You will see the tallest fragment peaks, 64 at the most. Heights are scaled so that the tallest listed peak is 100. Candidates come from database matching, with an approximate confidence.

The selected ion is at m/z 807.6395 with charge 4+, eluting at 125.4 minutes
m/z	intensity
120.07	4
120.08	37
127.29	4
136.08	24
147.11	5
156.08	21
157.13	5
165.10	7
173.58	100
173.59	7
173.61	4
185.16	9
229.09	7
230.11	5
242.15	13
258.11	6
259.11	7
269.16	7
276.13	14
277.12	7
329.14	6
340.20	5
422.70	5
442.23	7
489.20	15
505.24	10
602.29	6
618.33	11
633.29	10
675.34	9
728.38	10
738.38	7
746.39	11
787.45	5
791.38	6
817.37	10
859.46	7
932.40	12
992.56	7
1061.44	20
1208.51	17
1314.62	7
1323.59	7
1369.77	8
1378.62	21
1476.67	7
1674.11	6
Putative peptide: FQSAAIGALQEASEAYLVGLFEDTNLC(mmts)AIH (confidence 0.99)
Mods: methylthio (MMTS) blocking on C27; Elemental formula: C143H219N35O46S2; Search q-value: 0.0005; Neutral mass: 3226.529 Da; Peptide ends: one end was not made by the enzyme
Marked peaks: 156.08 [y1 +H], 269.16 [y2 +I], 340.20 [y3 +A], 489.20 [y4 +C(mmts)], 602.29 [y5 +L], 817.37 [y7 +TN], 932.40 [y8 +D], 1061.44 [y9 +E], 1208.51 [y10 +F], 1378.62 [y12 +GL], 276.13 [b2 +FQ], 505.24 [b5 +SAA], 618.33 [b6 +I], 675.34 [b7 +G], 746.39 [b8 +A], 859.46 [b9 +L], 259.11 [b2-NH3], 728.38 [b8-H2O], 230.11 [int. SAA], 242.15 [int. LQ], 258.11 [int. QE], 277.12 [int. FE], 329.14 [int. QEA], 442.23 [int. ALQE], 120.08 [imm(F)], 136.08 [imm(Y)]

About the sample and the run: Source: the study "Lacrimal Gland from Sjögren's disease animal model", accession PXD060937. The sample analysed here came from Mus musculus. The study compares the lacrimal gland proteome of a mouse model of Sjögren's disease and aqueous-deficient dry eye with wild-type control mice. Lacrimal glands from 38-week-old male NOD-derived NOR/LtJ mice and age- and sex-matched BALB/c controls were analysed by label-free quantitative proteomics. Recorded for this sample: material: lacrimal gland; strain: NOR/LtJ (NOD-derived); health: Sjögren's disease model (dry eye); time: 38 weeks of age; extract: urea lysate, S-Trap tryptic digest. Digestion was done with trypsin. Precursors were fragmented using HCD; instrument: Orbitrap Fusion ETD.